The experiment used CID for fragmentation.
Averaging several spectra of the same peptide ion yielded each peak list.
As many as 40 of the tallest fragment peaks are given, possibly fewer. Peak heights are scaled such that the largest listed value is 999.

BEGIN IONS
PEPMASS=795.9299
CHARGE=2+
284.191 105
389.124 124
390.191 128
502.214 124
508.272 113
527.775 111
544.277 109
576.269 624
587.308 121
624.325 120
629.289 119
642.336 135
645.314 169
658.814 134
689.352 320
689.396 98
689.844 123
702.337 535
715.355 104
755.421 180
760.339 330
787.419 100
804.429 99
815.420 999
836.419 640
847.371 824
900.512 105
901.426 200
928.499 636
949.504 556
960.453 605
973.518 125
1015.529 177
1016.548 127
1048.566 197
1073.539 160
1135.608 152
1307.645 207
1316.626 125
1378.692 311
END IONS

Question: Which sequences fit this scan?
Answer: LVAGDSVLFIWNEK
Estimated probability: 0.99
Runners-up: none close

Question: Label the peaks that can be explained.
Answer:
| m/z | ion |
|---|---|
| 390.191 | y3 |
| 576.269 | y4 |
| 689.352 | y5 |
| 836.419 | y6 |
| 949.504 | y7 |
| 1048.566 | y8 |
| 1135.608 | y9 |
| 1307.645 | y11 |
| 1378.692 | y12 |
| 689.844 | y12(2+) |
| 284.191 | b3 |
| 642.336 | b7 |
| 755.421 | b8 |
| 645.314 | y11-H2O(2+) |
| 624.325 | b7-H2O |

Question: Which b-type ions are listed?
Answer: b3, b7 and b8.

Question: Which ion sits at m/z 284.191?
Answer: The m/z 284.191 peak is b3, meaning the first 3 residues (LVA), charge 1+.